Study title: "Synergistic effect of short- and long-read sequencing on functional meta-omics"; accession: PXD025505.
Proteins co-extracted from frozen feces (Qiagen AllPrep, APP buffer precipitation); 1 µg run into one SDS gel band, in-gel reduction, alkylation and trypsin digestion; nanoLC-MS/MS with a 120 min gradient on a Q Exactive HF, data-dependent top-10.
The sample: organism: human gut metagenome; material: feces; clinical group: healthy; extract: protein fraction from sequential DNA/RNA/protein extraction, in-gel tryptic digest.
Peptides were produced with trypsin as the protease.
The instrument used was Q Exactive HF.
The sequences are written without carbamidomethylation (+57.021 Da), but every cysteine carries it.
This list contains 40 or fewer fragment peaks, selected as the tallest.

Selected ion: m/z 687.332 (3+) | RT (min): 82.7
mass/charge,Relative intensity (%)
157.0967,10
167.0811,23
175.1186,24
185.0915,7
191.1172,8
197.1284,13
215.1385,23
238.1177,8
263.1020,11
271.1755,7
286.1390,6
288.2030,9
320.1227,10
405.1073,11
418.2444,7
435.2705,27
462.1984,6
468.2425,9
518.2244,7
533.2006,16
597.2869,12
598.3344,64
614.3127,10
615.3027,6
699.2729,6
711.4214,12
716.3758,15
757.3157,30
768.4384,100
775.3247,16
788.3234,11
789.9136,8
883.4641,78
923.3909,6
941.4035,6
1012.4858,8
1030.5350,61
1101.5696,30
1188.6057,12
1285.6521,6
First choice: EIKDECPSAFDGLYFLR
Confidence in the match: 0.99
Mods: only the fixed ones
Intensity explained: 87%
Observed mass: 2058.974 Da
Order not fixed by the main ion series: E1-E5
Assigned peaks:
  768.4384 y6+
  883.4641 y7+
  598.3344 y4+
  1030.5350 y8+
  1101.5696 y9+
  757.3157 b6-H2O+
  435.2705 y3+
  175.1186 y1+
  167.0811 internal PS-H2O
  215.1385 a2+
  533.2006 internal KDEC
  775.3247 b6+
  711.4214 y5+
  597.2869 b5-H2O+
  1188.6057 y10+
  263.1020 internal FD
  405.1073 internal DEC
  157.0967 internal PS-CO
  320.1227 internal FDG
  468.2425 b4-H2O+
  288.2030 y2+
  185.0915 internal PS
  518.2244 internal PSAFD
  271.1755 y2-NH3+
  418.2444 y3-NH3+
  615.3027 b5+
  941.4035 b8-H2O+
  286.1390 internal DGL
  1285.6521 y11+